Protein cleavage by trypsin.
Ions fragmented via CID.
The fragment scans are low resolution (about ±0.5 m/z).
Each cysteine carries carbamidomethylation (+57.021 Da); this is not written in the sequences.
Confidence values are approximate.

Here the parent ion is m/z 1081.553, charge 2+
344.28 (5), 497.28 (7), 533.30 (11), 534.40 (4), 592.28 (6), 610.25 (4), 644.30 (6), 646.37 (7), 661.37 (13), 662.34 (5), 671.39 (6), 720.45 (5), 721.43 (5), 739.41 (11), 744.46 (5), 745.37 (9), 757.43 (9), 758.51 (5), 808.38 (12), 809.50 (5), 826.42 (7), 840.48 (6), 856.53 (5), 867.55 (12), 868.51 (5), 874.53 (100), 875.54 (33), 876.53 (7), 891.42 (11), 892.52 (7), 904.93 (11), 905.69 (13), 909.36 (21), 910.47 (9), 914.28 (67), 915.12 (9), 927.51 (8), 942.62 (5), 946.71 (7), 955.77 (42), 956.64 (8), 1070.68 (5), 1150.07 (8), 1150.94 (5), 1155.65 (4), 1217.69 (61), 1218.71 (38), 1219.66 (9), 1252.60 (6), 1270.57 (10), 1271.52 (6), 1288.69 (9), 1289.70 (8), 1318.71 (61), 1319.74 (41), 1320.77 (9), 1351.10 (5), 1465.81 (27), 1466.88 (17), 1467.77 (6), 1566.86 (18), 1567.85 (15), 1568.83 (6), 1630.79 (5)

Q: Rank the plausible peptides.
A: FSTPYTFTFPVPMISIEGK
Match probability: 99%

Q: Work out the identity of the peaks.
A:
y8+: 874.53
y16++: 914.28
y11+: 1217.69
y12+: 1318.71
y17-H2O++: 955.77
y12+ iso1: 1319.74
y11+ iso1: 1218.71
y8+ iso1: 875.54
y13+: 1465.81
y14+: 1566.86
y13+ iso1: 1466.88
y14+ iso1: 1567.85
y5+: 533.30
b11-H2O+: 1270.57
b11+: 1288.69
b11+ iso1: 1289.70
b8-H2O+: 927.51
y6+: 646.37
b7-H2O+: 826.42
b11-H2O+ iso1: 1271.52
y10+: 1070.68
y8-H2O+: 856.53
y5+ iso1: 534.40